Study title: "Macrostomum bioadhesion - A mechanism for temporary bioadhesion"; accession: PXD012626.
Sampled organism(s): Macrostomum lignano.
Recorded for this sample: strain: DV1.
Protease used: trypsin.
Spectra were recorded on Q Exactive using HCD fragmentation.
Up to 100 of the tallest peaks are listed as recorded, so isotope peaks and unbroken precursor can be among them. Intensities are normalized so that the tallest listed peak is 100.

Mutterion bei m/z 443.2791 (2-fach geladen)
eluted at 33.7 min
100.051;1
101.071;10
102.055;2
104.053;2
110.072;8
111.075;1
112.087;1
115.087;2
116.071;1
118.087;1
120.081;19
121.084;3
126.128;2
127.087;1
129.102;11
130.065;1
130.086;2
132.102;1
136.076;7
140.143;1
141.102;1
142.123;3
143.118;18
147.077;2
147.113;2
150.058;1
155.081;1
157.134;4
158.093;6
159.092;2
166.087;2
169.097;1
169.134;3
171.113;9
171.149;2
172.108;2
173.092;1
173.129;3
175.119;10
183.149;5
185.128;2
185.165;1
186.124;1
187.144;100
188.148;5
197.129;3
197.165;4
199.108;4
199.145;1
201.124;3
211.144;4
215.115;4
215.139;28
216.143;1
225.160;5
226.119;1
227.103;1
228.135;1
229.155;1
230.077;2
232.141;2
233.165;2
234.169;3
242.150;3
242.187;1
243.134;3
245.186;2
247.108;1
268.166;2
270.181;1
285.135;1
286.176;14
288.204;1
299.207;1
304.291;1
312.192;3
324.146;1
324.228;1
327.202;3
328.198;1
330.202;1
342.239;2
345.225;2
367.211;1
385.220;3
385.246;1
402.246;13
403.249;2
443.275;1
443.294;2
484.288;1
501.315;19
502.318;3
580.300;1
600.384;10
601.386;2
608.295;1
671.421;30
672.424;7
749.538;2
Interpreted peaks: immonium R-NH3 = 112.09, internal AV-CO = 143.12, internal LA-CO = 157.13, y(1)-NH3 = 158.09, internal AV = 171.11, internal VV-CO = 171.15, y(1) = 175.12, internal LA = 185.13, a(2) = 187.14, a(2) 13C = 188.15, b(2)-H2O = 197.13, internal VV = 199.15, y(2)-NH3 = 215.12, b(2) = 215.14, b(2) 13C = 216.14, internal GLG = 228.14, y(2) = 232.14, b(3)-H2O = 268.17, internal AVV = 270.18, b(3) = 286.18, internal AVVG = 327.20, y(3)-NH3 = 328.20, y(3) = 345.23, y(4)-NH3 = 385.22, b(4) = 385.25, y(4) = 402.25, y(4) 13C = 403.25, y(5)-NH3 = 484.29, y(5) = 501.32, y(5) 13C = 502.32, y(6) = 600.38, y(6) 13C = 601.39, y(7) = 671.42, y(7) 13C = 672.42
Best candidate: TLAVVGLGR (confidence 99%)
Molecular formula: C39H72N12O11 | Calculated mass: 884.5444 Da | Mass error: -0.8 ppm | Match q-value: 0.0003 | Measured neutral mass: 884.544 Da | Order not shown by the fragments: T1-L2